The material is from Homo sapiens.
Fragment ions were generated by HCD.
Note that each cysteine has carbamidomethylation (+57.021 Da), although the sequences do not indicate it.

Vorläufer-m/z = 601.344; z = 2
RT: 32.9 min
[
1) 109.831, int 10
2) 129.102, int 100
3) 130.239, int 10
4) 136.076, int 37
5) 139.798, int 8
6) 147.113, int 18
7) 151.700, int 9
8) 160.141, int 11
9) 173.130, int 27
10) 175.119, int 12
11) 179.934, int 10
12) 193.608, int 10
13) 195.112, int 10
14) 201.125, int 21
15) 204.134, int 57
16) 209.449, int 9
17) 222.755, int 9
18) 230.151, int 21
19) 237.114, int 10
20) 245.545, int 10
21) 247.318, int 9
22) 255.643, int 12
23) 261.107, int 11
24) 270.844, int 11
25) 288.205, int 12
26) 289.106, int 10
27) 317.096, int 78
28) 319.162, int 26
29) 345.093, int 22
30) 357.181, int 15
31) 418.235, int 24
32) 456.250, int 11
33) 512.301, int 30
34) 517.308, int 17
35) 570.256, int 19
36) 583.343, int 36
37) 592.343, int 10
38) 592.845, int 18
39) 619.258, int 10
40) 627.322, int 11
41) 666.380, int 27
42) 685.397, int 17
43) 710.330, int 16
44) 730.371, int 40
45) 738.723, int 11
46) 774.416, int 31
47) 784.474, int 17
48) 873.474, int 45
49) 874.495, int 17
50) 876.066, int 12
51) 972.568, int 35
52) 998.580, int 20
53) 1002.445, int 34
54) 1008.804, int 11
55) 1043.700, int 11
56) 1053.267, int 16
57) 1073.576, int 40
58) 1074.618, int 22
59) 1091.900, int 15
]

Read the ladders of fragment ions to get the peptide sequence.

The precursor, m/z 601.344 with charge state 2+, has neutral mass 1200.673 Da.

The y ladder begins at 19.018 (water plus a proton) and is read from the C-terminus:
y1 147.113: +128.095 = K
y2 204.134: +57.021 = G
y3 319.162: +115.028 = D
y4 418.235: +99.073 = V
y5 517.308: +99.073 = V
y7 774.416: +257.108 = a gap that could be A + W, or E + Q
y8 873.474: +99.058 = V
y10 1073.576: +200.102 = a gap that could be L/I + S, or T + V
MH+ - last y ion: 128.10 = K

b ions in order from the N-terminus, measured from a proton (1.007):
b2 230.151: +229.144 = a gap that could be K + T
b ion 685.397: +455.246 = an unassigned stretch
b ion 784.474: +99.077 = V

Across the two ladders, b 230.151 to the complement of y 1073.576: 101.04 = T
Across the two ladders, b 230.151 to the complement of y 873.474: 99.06 = V

Putting the steps together: KTVV<gap 257.108>VVDGK. This is not a full sequence.

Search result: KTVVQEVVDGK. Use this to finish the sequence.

257.108 = QE (calculated 257.101)
The whole peptide comes to 1200.671 Da, against 1200.673 measured.

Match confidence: 0.99
Matched peaks: 147.113 = y1, 204.134 = y2, 319.162 = y3, 418.235 = y4, 517.308 = y5, 774.416 = y7, 873.474 = y8, 1073.576 = y10, 230.151 = b2, 685.397 = b6, 784.474 = b7, 129.102 = y1-H2O, 592.343 = prec-H2O(2+), 357.181 = int. VQE, 456.250 = int. VVQE